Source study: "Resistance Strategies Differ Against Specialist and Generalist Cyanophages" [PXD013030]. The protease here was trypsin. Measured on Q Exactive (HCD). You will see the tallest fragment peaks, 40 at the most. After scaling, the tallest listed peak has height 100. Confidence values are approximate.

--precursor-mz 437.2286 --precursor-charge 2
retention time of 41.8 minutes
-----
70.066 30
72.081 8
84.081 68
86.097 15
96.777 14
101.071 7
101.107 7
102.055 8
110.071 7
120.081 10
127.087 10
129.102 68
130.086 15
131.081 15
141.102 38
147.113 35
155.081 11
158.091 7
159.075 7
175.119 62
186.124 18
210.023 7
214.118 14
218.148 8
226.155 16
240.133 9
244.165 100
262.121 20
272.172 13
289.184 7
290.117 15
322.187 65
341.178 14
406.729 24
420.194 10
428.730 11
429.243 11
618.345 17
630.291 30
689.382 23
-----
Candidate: [+57.0215]-TMKPDPK
Certainty: 0.75
Other contenders: TM[+57.0215]KPDPK (0.10)
Matched peaks for the leading candidate: y(1) = 147.113, y(2) = 244.165, b(1) = 159.075, b(2) = 290.117, b(5) = 630.291, y(1)-H2O = 129.102, y(1)-NH3 = 130.086, y(2)-H2O = 226.155, y(3)-H2O = 341.178, a(1) = 131.081, a(2) = 262.121, immonium P = 70.066, immonium K-NH3 = 84.081, immonium K = 101.107